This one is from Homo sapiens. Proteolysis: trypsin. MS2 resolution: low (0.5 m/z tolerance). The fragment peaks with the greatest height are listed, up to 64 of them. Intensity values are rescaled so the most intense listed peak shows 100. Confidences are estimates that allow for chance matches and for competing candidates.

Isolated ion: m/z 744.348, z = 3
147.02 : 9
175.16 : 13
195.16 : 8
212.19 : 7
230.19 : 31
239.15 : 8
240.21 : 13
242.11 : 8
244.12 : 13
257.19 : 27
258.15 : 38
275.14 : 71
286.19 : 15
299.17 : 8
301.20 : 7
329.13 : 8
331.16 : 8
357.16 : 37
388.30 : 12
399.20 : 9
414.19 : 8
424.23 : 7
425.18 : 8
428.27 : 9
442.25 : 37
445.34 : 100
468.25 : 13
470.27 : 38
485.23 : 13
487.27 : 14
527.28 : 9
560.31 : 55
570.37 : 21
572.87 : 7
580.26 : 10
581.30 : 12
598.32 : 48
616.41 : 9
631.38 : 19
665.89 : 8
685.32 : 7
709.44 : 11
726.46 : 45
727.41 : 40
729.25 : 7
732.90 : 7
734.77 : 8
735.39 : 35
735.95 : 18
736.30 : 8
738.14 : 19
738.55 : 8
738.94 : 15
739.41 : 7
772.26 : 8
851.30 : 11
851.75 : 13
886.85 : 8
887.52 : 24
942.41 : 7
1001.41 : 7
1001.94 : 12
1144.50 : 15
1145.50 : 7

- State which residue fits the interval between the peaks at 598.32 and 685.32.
  The separation is 87.00, consistent with serine (S) at residue mass 87.03.

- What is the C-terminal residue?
  Arginine (R).

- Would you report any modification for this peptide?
  No, there is none to report.

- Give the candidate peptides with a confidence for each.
  TQTQAGATQTVEQDSSHQTGR - 0.99

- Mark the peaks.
  598.32	y5
442.25	b4-NH3
230.19	b2
887.52	b9 or y8
570.37	b6-NH3
1144.50	y10
175.16	y1
851.75	y16^2
1001.94	y19^2
581.30	y5-NH3
580.26	y5-H2O
886.85	y17^2
738.55	prec-H2O^3
331.16	b3
1145.50	y10 13C
212.19	b2-H2O
572.87	y10^2
685.32	y6

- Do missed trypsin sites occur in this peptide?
  No.

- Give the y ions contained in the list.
  y1, y5, y6, y10, y16, y17 and y19.